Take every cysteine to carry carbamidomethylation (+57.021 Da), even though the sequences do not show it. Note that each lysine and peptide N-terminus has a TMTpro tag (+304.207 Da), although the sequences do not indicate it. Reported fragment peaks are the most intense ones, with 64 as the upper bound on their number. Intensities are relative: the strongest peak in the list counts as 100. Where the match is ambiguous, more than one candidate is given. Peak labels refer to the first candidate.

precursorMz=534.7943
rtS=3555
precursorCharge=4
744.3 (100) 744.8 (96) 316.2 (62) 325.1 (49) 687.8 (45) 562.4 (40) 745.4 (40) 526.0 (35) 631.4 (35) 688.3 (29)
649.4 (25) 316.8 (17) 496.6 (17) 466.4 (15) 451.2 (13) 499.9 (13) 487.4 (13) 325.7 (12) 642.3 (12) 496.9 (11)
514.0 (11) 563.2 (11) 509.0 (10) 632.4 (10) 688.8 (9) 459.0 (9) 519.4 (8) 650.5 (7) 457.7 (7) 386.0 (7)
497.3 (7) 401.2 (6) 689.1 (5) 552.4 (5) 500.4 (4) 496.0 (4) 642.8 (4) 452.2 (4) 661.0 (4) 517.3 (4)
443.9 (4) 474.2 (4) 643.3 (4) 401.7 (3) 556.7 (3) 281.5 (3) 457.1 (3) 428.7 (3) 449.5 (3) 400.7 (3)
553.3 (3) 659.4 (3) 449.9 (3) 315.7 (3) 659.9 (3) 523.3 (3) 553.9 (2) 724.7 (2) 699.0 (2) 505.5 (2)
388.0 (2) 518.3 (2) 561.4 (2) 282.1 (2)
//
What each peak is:
- 451.2: y(1)
- 552.4: y(2)
- 649.4: y(3)
- 325.1: y(3) 2+
- 687.8: b(10) 2+
- 744.3: b(11) 2+
- 452.2: y(1) M+1
- 650.5: y(3) M+1
Sequences that fit:
#1 LGGTCLHNGCIPTK	90%
Mods: only the fixed ones; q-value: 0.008; Source protein: Dihydrolipoyl dehydrogenase (KY5_2165, A0A291Q6R6); Residues: 42-55; Precursor neutral mass: 2135.148 Da

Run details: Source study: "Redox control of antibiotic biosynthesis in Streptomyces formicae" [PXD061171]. Origin (species): Streptomyces formicae. Sample conditions: material: whole-cell biomass; medium: SFM agar; time: 5 days growth. The peptides come from proteins digested with trypsin. MS/MS on Orbitrap Eclipse, fragmentation by CID. Fragment tolerance: 0.5 m/z.